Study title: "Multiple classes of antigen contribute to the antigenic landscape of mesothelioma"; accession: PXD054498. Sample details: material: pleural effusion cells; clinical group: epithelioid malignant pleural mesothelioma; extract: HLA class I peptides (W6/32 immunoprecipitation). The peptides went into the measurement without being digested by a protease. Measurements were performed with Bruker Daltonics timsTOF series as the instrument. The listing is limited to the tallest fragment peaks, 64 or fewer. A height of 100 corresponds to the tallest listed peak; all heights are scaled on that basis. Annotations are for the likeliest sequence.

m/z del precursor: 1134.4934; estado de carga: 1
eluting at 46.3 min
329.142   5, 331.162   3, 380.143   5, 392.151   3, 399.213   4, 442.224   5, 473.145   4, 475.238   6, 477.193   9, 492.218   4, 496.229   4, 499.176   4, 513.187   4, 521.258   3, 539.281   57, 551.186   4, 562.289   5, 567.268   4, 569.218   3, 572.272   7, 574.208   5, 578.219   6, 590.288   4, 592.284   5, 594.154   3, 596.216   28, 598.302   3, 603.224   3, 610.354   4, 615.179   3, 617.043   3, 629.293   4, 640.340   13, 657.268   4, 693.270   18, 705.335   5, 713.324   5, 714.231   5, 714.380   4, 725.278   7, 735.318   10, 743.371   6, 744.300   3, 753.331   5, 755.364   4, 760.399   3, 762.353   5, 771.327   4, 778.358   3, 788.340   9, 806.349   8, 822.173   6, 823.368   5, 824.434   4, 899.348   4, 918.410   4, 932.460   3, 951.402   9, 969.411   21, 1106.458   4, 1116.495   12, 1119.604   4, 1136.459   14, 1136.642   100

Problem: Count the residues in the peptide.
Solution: 9 residues long.

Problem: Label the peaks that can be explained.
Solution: 539.281 y4, 596.216 b5, 969.411 b8, 693.270 b6, 640.340 y5, 1116.495 precursor-H2O, 951.402 b8-H2O, 788.340 b7-H2O, 477.193 int. YDTP, 806.349 b7, 578.219 b5-H2O, 442.224 y3, 380.143 b3, 329.142 y2, 755.364 y6, 918.410 y7, 778.358 a7

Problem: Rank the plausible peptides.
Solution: SEYDTPLYF - 99%